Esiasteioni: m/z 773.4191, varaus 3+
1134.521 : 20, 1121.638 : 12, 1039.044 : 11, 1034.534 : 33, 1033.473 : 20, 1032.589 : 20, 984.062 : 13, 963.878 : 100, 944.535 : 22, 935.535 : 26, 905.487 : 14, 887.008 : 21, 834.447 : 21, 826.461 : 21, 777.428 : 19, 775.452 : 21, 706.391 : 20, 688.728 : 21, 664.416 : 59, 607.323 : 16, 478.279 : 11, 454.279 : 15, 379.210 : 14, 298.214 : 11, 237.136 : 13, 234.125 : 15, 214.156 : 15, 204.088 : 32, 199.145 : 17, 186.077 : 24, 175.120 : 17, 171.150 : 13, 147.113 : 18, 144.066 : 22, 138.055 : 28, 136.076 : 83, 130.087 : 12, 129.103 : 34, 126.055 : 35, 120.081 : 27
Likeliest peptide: [Carbamidomethyl]-AIHVEVAGAEYDTLQPIHVAK
Confidence in the match: 55%
Competing matches: AIH[Carbamidomethyl]VEVAGAEYDTLQPIHVAK 5%
Observed mass: 2317.235 Da
Annotated peaks under the best match:
mz,ion
136.076,immonium Y
664.416,y6
129.103,y1-H2O
1034.534,b10
834.447,b8
775.452,y7-NH3
706.391,b6
777.428,b7
147.113,y1
607.323,b5
214.156,a2
454.279,y4
379.210,b3
905.487,b9
237.136,internal HV
130.087,y1-NH3
1121.638,y10
478.279,b4
1039.044,y19++

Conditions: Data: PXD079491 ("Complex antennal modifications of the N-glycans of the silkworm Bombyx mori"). Sample source (organism): Bombyx mori. Recorded for this sample: extract: HILIC glycopeptide enrichment, trypsin in-solution digest. For digestion, trypsin was used. MS instrument: Q Exactive HF | fragmentation: HCD.